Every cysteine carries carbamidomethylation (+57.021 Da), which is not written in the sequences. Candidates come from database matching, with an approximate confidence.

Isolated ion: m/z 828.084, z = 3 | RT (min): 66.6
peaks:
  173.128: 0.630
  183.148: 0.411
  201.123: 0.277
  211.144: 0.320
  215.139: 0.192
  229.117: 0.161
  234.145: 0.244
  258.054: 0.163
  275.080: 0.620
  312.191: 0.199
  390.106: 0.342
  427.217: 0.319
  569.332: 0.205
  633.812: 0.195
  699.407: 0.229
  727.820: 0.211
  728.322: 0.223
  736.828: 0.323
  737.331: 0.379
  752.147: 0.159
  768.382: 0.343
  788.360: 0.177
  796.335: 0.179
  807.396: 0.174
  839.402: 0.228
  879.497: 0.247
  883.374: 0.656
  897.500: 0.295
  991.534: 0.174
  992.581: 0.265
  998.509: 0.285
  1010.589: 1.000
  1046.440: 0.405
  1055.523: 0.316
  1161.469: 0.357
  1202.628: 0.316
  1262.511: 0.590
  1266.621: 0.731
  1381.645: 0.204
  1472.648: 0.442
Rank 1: GTGLLKEPTIPLTDYSEENNYK (prob. 90%)
Modifications: none; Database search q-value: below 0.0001; Species: Nasonia vitripennis; Order not shown by the fragments: G1-E7, P8-T9, P11-L12, S16-K22
Identified fragments:
183.148,IP-28 internal
211.144,IP internal
215.139,TI internal
312.191,PTI internal
427.217,PLTD internal
699.407,b7
727.820,y12-18^2+
728.322,y12-17^2+
736.828,y12^2+
737.331,y12^2+ isotope
879.497,b9-18
883.374,y7
897.500,b9
992.581,b10-18
1010.589,b10
1046.440,y8
1161.469,y9
1262.511,y10
1472.648,y12
Another precursor seems to contribute: NCDPNGPLM[+15.9949]MYISK/2 at m/z 828.37, with y2 234.145, b2 275.080, b3 390.106, y6 788.360, y9 1055.523, y11 1266.621, y12 1381.645

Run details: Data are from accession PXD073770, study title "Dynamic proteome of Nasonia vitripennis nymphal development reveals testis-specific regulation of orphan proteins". The sample analysed here came from Nasonia vitripennis. The digest was prepared with trypsin. Instrument of acquisition: Q Exactive HF.